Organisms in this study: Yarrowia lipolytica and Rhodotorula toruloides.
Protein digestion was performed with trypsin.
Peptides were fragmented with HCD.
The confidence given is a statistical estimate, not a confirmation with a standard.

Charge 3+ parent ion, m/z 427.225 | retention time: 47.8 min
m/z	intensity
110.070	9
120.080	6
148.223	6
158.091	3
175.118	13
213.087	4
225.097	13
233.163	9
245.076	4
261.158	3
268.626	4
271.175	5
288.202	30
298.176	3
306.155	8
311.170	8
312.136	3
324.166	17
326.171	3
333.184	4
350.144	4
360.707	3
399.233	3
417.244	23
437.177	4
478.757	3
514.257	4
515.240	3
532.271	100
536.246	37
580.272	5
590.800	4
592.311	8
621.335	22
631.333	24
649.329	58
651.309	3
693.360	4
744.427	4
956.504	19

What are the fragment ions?
y1 +R at 175.12, y2 +L at 288.20, y3 +E at 417.24, y4 +D at 532.27, y5 +V at 631.33, y6 +I at 744.43, y8 +PD at 956.50, y8²⁺ at 478.76, y10²⁺ +SH at 590.80, b3 +VSH at 324.17, b5 +PD at 536.25, b5²⁺ at 268.63, b6 +I at 649.33, y1-NH3 at 158.09, y2-NH3 at 271.18, y3-H2O at 399.23, y4-H2O at 514.26, y4-NH3 at 515.24, b3-H2O at 306.16, a6 at 621.34, internal PD at 213.09, internal SH at 225.10, internal DE at 245.08, internal PDI at 326.17, internal HPD at 350.14, internal SHPD at 437.18, imm H at 110.07

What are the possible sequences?
1. VSHPDIVDELR [0.99]

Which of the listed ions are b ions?
b3, b5 and b6.

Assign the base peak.
At m/z 532.271: y4, corresponding to the last 4 residues (DELR), charge 1+.

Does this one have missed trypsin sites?
No site was missed.